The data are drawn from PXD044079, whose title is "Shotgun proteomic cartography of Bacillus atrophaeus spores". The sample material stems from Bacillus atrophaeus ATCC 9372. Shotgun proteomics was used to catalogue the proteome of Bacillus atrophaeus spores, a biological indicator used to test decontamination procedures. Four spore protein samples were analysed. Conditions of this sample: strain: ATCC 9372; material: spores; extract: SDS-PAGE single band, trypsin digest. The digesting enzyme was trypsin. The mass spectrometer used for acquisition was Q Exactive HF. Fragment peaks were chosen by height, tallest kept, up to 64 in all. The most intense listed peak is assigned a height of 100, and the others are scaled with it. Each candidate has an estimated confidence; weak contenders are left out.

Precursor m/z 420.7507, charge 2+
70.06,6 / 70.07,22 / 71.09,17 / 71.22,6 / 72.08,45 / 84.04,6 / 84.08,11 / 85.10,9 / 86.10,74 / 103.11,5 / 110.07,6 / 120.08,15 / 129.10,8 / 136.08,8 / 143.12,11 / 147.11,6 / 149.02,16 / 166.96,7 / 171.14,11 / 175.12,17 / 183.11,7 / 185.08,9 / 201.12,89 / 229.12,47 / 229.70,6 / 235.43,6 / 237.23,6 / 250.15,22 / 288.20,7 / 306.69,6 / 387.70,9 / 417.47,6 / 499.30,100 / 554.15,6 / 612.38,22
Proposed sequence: DILPQVR
Confidence: 80%
Peak annotations: {"imm(P)": 70.07, "imm(V)": 72.08, "imm(Q-NH3)": 84.04, "imm(L/I)": 86.10, "y1": 175.12, "a2": 201.12, "b2": 229.12, "y4(2+)": 250.15, "y5(2+)": 306.69, "y4": 499.30, "y5": 612.38}